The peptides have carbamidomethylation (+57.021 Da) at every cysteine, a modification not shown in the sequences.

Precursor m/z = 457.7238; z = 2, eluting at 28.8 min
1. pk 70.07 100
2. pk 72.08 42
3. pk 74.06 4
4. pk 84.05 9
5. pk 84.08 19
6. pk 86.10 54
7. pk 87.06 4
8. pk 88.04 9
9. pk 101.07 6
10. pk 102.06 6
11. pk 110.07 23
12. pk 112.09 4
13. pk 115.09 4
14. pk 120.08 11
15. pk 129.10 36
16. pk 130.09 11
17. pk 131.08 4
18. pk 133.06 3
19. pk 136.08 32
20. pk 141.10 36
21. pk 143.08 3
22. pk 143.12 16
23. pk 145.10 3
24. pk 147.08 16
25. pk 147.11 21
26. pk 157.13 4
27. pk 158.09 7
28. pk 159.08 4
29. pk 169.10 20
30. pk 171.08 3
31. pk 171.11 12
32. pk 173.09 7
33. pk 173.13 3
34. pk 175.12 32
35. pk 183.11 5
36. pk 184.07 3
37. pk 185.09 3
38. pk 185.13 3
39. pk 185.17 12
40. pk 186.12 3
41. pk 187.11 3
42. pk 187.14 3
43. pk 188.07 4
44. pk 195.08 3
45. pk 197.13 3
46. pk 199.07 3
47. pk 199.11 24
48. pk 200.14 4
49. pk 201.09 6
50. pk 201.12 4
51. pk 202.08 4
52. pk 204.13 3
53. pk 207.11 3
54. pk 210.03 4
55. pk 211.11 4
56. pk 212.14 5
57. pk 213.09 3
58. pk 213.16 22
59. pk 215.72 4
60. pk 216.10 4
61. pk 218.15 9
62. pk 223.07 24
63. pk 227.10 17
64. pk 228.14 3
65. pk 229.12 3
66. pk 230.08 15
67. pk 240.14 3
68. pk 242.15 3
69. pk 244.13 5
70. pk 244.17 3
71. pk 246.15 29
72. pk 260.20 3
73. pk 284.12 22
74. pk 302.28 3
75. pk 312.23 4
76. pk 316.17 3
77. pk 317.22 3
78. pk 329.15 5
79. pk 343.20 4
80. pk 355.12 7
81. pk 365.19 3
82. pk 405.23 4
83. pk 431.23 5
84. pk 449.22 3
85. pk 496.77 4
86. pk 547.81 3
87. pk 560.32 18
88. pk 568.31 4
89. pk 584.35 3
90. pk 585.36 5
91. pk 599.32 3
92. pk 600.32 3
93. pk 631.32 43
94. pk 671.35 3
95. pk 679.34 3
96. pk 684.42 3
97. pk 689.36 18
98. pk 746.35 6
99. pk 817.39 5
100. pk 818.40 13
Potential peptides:
#1 PADPEMVR (95%)
Elemental formula: C38H63N11O13S | Monoisotopic mass: 913.4328 Da | Explained intensity: 34% | Bond coverage: 5 of 7 | Source protein: CS domain-containing protein (Esi_0000_0477, D8LBI6) | Protein positions: 185-192 | Species: Ectocarpus siliculosus | Precursor neutral mass: 913.433 Da
Labelled peaks: 70.07 is P immonium | 72.08 is V immonium | 84.05 is E-H2O immonium | 88.04 is D immonium | 102.06 is E immonium | 112.09 is R-NH3 immonium | 141.10 is a2 | 158.09 is y1-NH3 | 169.10 is b2 | 175.12 is y1 | 284.12 is b3 | 316.17 is y5²⁺ | 405.23 is y3 | 631.32 is y5 | 746.35 is y6 | 817.39 is y7

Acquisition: The sample comes from Ectocarpus siliculosus. Conditions of this sample: strain: Ec32; material: histones from isolated nuclei; extract: acid-extracted histones, SDS-PAGE gel band, protease digest. Proteolysis was carried out with trypsin. Instrument = Q Exactive HF-X; fragmentation = HCD.